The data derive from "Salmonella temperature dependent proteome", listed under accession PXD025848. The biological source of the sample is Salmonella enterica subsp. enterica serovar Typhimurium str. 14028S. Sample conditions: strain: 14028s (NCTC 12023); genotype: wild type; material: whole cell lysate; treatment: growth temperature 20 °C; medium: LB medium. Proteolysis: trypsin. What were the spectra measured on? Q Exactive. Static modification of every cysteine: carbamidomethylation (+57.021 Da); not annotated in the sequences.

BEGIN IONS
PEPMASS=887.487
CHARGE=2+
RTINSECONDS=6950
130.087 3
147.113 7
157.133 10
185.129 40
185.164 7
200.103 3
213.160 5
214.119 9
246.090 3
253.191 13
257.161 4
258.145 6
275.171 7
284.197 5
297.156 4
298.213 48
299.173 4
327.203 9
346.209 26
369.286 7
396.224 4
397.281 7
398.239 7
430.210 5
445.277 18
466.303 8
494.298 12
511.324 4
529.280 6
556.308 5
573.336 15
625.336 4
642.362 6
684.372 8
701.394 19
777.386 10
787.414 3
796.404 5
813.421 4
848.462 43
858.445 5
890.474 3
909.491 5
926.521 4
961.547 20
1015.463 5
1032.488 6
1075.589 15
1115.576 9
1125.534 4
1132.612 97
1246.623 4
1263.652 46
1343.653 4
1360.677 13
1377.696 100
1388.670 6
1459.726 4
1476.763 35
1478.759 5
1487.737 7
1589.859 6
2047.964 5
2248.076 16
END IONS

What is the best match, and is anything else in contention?
IAIVNMGNLFQQVAQK (0.99)

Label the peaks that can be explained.
y1 147.11
y2 275.17
y3 346.21
y4 445.28
y5 573.34
y6 701.39
y7 848.46
y8 961.55
y9 1075.59
y10 1132.61
y11 1263.65
y12 1377.70
y13 1476.76
y14 1589.86
b2 185.13
b3 298.21
b4 397.28
b5 511.32
b6 642.36
b8 813.42
b9 926.52
y1-NH3 130.09
y2-H2O 257.16
y2-NH3 258.15
y5-NH3 556.31
y6-NH3 684.37
y10-NH3 1115.58
y11-NH3 1246.62
y12-NH3 1360.68
y13-NH3 1459.73
b5-NH3 494.30
b6-NH3 625.34
b8-NH3 796.40
b9-NH3 909.49
a2 157.13
a4 369.29
internal-IV-CO 185.16
internal-AQ 200.10
internal-IV 213.16
internal-VN 214.12
internal-NM 246.09
internal-AIV 284.20
internal-QVA 299.17
internal-IVN 327.20
internal-AIVN 398.24

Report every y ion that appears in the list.
y1, y2, y3, y4, y5, y6, y7, y8, y9, y10, y11, y12, y13 and y14.

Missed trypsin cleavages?
Zero missed sites.

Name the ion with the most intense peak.
m/z 1377.696: y12, the last 12 residues (NMGNLFQQVAQK), charge 1+.